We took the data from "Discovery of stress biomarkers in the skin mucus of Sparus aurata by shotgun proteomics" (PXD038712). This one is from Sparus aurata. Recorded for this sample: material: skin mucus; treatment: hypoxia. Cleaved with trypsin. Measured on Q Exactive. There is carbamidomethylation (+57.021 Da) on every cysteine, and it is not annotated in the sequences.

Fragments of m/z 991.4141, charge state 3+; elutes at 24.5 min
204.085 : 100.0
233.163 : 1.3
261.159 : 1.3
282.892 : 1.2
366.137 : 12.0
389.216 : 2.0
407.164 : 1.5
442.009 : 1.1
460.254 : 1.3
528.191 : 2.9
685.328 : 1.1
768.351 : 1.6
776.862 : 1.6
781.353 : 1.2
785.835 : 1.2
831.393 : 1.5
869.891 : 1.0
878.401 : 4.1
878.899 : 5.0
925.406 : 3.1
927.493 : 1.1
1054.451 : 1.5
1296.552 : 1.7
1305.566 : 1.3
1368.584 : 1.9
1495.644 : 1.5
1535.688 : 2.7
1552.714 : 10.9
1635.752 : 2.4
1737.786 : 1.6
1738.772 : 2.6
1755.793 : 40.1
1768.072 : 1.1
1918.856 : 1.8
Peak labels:
| m/z | ion |
|---|---|
| 261.16 | b2+ +LF |
| 389.22 | b3+ +Q |
| 460.25 | b4+ +A |
| 831.39 | b7+ +NQE |
| 1305.57 | b12+ |
| 685.33 | b6-NH3+ |
| 233.16 | a2+ |
| 204.09 | HexNAc oxonium |
| 366.14 | HexHexNAc oxonium |
| 528.19 | Hex2HexNAc oxonium |
| 776.86 | Y0++ |
| 878.40 | Y1++ |
| 1552.71 | Y0+ |
| 1755.79 | Y1+ |
| 878.90 | Y1++ isotope |
Call: LFQANQEGSTN(HexNAc3Hex5)DTK
Reliability: 0.90
Modified residues: an N-glycan of composition HexNAc3Hex5 on N11 | Error: +0.6 ppm | Observed mass: 2971.220 Da